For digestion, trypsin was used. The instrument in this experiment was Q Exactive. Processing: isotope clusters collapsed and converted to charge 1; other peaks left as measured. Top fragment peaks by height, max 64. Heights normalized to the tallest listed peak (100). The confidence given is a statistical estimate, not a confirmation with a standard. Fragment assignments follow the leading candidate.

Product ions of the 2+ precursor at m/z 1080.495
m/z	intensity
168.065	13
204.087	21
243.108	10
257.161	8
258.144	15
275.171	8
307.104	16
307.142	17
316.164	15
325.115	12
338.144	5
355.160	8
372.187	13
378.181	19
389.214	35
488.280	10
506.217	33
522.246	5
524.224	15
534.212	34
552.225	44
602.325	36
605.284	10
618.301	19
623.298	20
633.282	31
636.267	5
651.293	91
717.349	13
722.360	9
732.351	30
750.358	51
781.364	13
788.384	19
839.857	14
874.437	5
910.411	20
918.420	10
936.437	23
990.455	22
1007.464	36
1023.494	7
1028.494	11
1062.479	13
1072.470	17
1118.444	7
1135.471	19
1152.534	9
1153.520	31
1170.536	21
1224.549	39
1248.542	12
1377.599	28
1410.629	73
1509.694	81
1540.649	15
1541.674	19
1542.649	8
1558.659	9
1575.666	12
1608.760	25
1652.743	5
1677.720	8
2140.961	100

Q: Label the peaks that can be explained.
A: 275.171 y2, 389.214 y3, 488.280 y4, 602.325 y5, 717.349 y6, 788.384 y7, 990.455 y9, 1153.520 y10, 1224.549 y11, 1410.629 y12, 1509.694 y13, 1608.760 y14, 552.225 b5, 651.293 b6, 750.358 b7, 936.437 b8, 1007.464 b9, 1170.536 b10, 1558.659 b14, 257.161 y2-H2O, 258.144 y2-NH3, 372.187 y3-NH3, 534.212 b5-H2O, 633.282 b6-H2O, 732.351 b7-H2O, 918.420 b8-H2O, 1152.534 b10-H2O, 1540.649 b14-H2O, 524.224 a5, 623.298 a6, 722.360 a7, 243.108 internal NQ

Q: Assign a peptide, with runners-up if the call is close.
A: EGPMHVVWAYSDADNVNQK (firm, 99%)